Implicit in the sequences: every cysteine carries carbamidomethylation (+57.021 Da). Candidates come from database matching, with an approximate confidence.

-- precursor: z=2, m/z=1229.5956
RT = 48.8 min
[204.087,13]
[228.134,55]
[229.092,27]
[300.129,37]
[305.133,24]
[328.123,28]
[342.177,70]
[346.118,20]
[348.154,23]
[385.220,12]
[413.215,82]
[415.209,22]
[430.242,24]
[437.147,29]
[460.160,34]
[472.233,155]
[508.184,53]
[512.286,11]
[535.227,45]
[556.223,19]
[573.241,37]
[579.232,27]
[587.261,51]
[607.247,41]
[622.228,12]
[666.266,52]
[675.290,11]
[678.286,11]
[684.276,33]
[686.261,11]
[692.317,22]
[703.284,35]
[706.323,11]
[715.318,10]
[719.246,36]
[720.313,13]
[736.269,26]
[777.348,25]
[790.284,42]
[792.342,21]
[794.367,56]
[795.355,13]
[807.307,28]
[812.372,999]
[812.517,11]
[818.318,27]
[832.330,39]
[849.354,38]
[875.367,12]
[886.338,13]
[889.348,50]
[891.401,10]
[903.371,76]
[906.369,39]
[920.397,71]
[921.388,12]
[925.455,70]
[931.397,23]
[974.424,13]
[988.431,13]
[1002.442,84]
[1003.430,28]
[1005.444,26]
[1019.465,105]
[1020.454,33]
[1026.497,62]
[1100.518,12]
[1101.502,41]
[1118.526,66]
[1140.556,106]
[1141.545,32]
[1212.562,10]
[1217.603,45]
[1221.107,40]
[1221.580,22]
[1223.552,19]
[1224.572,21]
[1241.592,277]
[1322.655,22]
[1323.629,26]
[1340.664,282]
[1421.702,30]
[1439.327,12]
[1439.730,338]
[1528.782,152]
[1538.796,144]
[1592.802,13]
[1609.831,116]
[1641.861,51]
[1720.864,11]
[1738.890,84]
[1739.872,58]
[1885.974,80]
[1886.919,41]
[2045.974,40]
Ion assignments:
b2: 228.134
internal NN: 229.092
internal NNA: 300.129
b3: 342.177
internal NAC: 346.118
internal FEA: 348.154
a4: 385.220
b4: 413.215
y3: 415.209
internal CFE: 437.147
internal NNAC: 460.160
y4: 472.233
internal ACFE: 508.184
internal PQDGH: 535.227
b5-17: 556.223
b5: 573.241
y5: 587.261
internal PQDGHM: 666.266
a6: 692.317
b6-17: 703.284
y6: 715.318
b6: 720.313
y7-18: 794.367
y7: 812.372
b7-17: 832.330
b7: 849.354
b8-17: 903.371
b8: 920.397
y8: 925.455
b9-17: 1002.442
b9: 1019.465
y9: 1026.497
b10-18: 1100.518
b10-17: 1101.502
b10: 1118.526
y10: 1140.556
b11: 1217.603
y11-17: 1224.572
y11: 1241.592
y12-18: 1322.655
y12-17: 1323.629
y12: 1340.664
y13: 1439.730
y14: 1538.796
y15-17: 1592.802
y15: 1609.831
y16-18: 1720.864
y16: 1738.890
y18: 2045.974
Top hit: INNACFEAVVVTNTIPQDGHMK
Reliability: 99%
Chemical formula: C105H168N30O34S2
Calculated mass: 2457.1781 Da
Explained intensity: 76%
Cleavages seen: 18 of 21
Source protein: ribose-phosphate diphosphokinase (PSYICH_LOCUS4971, A0A9P0CKQ8)
Position in protein: 329-350
Precursor neutral mass: 2457.177 Da
Stretches of unproven order: I1-N2, H20-K22

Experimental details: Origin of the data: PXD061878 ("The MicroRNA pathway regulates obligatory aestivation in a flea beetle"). The sample comes from Psylliodes chrysocephalus. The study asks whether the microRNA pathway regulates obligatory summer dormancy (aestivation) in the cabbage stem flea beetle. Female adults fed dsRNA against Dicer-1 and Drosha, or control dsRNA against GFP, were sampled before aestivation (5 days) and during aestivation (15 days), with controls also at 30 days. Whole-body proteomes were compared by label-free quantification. Conditions of this sample: material: whole body, adult females (pool of 4). Protease for the digest: trypsin. Recorded with HCD fragmentation (instrument: Q Exactive).